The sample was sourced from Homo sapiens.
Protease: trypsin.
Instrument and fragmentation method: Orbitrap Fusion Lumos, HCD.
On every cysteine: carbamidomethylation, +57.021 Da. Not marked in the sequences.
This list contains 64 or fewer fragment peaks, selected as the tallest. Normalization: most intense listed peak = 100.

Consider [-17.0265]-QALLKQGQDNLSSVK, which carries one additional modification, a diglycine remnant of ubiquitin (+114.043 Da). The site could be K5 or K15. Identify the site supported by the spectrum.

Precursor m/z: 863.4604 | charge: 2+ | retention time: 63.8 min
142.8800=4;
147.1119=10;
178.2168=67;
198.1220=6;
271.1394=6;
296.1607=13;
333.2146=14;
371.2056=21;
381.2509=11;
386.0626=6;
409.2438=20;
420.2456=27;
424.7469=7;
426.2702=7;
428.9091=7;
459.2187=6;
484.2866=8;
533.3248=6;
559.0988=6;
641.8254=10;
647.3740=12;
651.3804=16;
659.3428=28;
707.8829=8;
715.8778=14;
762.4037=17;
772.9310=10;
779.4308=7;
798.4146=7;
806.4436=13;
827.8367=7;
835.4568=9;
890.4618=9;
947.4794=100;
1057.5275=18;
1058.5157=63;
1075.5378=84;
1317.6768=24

The modification is assigned to K5: [-17.0265]-QALLK[+114.0429]QGQDNLSSVK. A modification at K5 accounts for y4 at 420.2456, y7 at 762.4037 and y10 at 1075.5378, whereas one at K15 does not.

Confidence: high
Interpreted peaks: y9 (947.4794), y10 (1075.5378), y10-NH3 (1058.5157), y11^2+ (659.3428), y4 (420.2456), y11 (1317.6768), internal-K[+114.0429]Q (371.2056), b4 (409.2438), y10-H2O (1057.5275), y7 (762.4037), b5 (651.3804), y3 (333.2146), y12^2+ (715.8778), b3 (296.1607), y6 (647.3740), a4 (381.2509), y1 (147.1119), y8 (890.4618), internal-LK[+114.0429]Q (484.2866), b6 (779.4308), y5 (533.3248)